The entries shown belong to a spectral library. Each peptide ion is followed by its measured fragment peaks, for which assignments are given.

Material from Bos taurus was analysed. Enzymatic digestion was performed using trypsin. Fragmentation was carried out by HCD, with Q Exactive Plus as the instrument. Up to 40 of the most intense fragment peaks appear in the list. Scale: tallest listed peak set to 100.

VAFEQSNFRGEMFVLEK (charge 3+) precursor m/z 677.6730
120.081 100 immonium F
129.102 23 y1-H2O
130.065 18
130.086 11 y1-NH3
136.076 20
141.102 10
143.118 38 a2
147.113 22 y1
157.134 9
159.092 42
169.097 14
171.113 32 b2
175.119 16
185.165 14
191.118 9
215.139 15
240.135 10
244.165 15
249.123 22 internal-FE-CO
258.144 13 y2-H2O
262.151 22
272.171 11
276.156 23 y2
277.118 10 internal-FE
389.240 16 y3
459.257 8
492.291 8
535.263 9
659.376 9
728.867 15 y12²⁺
776.389 8
792.895 25 y13²⁺
857.422 25 y14²⁺
869.461 12
909.434 17
926.464 9
930.952 34 y15²⁺
966.474 17 y16²⁺
1032.529 11
1059.528 16
Confidence: very strong

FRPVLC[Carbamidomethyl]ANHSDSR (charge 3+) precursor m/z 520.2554
120.081 12 immonium F
129.103 6
133.043 10 immonium C(cam)
169.134 10 internal-PV-CO
175.119 16 y1
197.128 8 internal-PV
232.140 13
245.126 7 y2-NH3
246.156 5
262.151 100 y2
287.150 30 b2-NH3
301.138 15 y5²⁺
304.177 15 b2
341.133 13
374.214 9
377.179 7 y3
464.210 26 y4
487.299 14
500.298 11 b4
508.581 6
514.255 8 precursor-H2O³⁺
514.582 31 precursor-NH3³⁺
525.768 6
599.260 7
601.270 18 y5
613.383 19 b5
615.359 11
628.295 7 y11²⁺
640.797 11 b11-NH3²⁺
649.309 16 b11²⁺
670.297 6
682.407 5
688.309 7
715.312 9 y6
773.416 6 b6
786.346 8 y7
817.342 8
844.452 8 b7
861.478 8
958.493 22 b8
Confidence: very strong

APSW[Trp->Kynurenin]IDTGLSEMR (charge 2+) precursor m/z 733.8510
120.081 23
136.076 6
141.102 39 a2
146.060 7
157.097 6 internal-PS-CO
163.087 8
169.097 35 b2
174.055 11
175.119 22 y1
185.092 13 internal-PS
185.165 9
202.119 12
213.160 13
256.129 13 b3
273.156 14
278.114 16 internal-SW[Trp->Kynurenin]
306.159 22 y2
357.156 6 internal-PSW[Trp->Kynurenin]-H2O
375.166 31 internal-PSW[Trp->Kynurenin]
446.204 29 b4
460.257 5
488.253 6 internal-PSW[Trp->Kynurenin]I
522.235 13 y4
531.294 14 a5
559.286 8 b5
603.277 7 internal-PSW[Trp->Kynurenin]ID
692.340 25 y6
698.334 19 y12²⁺
715.374 21
716.362 23
793.387 47 y7
829.436 12
881.366 5
908.415 100 y8
1007.458 6
1021.499 50 y9
1154.520 7
1194.552 6 y10-NH3
1211.573 18 y10
1298.607 39 y11
Confidence: strong